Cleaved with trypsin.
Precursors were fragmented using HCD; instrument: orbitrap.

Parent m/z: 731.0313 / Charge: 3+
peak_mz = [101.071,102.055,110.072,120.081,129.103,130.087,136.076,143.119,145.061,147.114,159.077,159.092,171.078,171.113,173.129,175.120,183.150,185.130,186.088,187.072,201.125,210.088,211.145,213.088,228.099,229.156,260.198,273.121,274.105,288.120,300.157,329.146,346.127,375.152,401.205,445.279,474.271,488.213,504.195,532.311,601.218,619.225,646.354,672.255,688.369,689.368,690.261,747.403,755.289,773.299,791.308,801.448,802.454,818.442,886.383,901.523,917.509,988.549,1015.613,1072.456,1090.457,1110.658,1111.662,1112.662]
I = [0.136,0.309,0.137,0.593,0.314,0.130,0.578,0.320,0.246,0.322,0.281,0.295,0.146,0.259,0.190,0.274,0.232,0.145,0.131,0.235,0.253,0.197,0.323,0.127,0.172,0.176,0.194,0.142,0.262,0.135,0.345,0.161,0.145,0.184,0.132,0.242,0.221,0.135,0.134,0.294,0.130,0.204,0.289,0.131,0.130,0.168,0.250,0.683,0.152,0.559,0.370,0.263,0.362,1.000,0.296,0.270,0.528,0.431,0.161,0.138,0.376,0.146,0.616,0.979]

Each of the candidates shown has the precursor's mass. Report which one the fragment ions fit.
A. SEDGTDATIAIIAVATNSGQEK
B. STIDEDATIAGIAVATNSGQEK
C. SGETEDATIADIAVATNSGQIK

C.

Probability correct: 99%
Fragment matches: 101.071 imm(Q), 102.055 imm(E), 129.103 y1-H2O, 130.087 y1-NH3, 143.119 internal-AV-CO, 145.061 b2, 147.114 y1, 159.077 internal-GE-CO, 171.113 internal-AV, 185.130 internal-IA, 186.088 internal-GQ, 187.072 internal-GE, 260.198 y2, 273.121 internal-SGQ, 274.105 b3, 288.120 internal-GET, 300.157 internal-IAD, 346.127 internal-TED, 375.152 b4, 401.205 internal-DATI, 445.279 y4, 504.195 b5, 532.311 y5, 601.218 b6-H2O, 619.225 b6, 646.354 y6, 672.255 b7-H2O, 690.261 b7, 747.403 y7, 773.299 b8-H2O, 791.308 b8, 818.442 y8, 886.383 b9-H2O, 917.509 y9, 988.549 y10, 1072.456 b11-H2O, 1090.457 b11